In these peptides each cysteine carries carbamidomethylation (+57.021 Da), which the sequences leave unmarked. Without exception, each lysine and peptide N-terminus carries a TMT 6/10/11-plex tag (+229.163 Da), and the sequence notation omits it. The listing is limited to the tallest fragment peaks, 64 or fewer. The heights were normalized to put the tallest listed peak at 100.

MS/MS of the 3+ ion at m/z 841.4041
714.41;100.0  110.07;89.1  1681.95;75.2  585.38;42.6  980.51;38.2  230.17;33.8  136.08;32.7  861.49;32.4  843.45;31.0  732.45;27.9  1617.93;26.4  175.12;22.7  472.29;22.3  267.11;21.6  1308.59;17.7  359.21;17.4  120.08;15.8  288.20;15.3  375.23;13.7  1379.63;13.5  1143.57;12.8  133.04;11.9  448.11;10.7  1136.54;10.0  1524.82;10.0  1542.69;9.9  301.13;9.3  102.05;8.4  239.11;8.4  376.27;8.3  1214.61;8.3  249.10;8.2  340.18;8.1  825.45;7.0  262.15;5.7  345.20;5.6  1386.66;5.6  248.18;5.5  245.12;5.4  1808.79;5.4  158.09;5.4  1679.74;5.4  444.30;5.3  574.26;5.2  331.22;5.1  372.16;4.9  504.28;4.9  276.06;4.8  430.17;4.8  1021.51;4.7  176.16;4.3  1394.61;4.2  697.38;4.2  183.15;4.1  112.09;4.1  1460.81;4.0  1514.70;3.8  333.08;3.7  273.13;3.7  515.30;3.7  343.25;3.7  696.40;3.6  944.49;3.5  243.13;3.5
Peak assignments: 175.12 [y1 +R]; 262.15 [y2 +S]; 375.23 [y3 +L]; 504.28 [y4 +E]; 714.41 [y6 +PI]; 843.45 [y7 +E]; 980.51 [y8 +H]; 1143.57 [y9 +Y]; 1214.61 [y10 +A]; 1386.66 [y12 +GD]; 359.21 [b1 +E]; 472.29 [b2 +I]; 585.38 [b3 +L]; 732.45 [b4 +F]; 861.49 [b5 +E]; 1021.51 [b6 +C]; 1136.54 [b7 +D]; 1308.59 [b9 +GD]; 1379.63 [b10 +A]; 1542.69 [b11 +Y]; 1679.74 [b12 +H]; 1808.79 [b13 +E]; 158.09 [y1-NH3]; 245.12 [y2-NH3]; 696.40 [y6-H2O]; 697.38 [y6-NH3]; 825.45 [y7-H2O]; 331.22 [a1]; 444.30 [a2]; 1514.70 [a11]; 239.11 [internal HE-CO]; 243.13 [internal IE]; 249.10 [internal HE-H2O]; 267.11 [internal HE]; 273.13 [internal YH-CO]; 276.06 [internal CD]; 301.13 [internal YH]; 333.08 [internal CDG]; 340.18 [internal EPI]; 372.16 [internal AYH]; 430.17 [internal YHE]; 448.11 [internal CDGD]; 102.05 [Imm-E]; 110.07 [Imm-H]; 112.09 [Imm-R-NH3]; 120.08 [Imm-F]; 133.04 [Imm-C(cam)]; 136.08 [Imm-Y]; 230.17 [intact tag]
Peptide matches:
1. EILFECDGDAYHEPIELSR (99%)
Chemical formula: C108[13C]4H169N26[15N]O37S
Monoisotopic mass: 2521.1998 Da
Backbone bonds with an ion: 16 of 18
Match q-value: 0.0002
Taxon: Nematostella vectensis

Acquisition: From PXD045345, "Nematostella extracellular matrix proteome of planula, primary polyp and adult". Source species: Nematostella vectensis. Sample conditions: material: decellularized mesoglea (extracellular matrix). The digestion used trypsin. Note that the instrument was Q Exactive.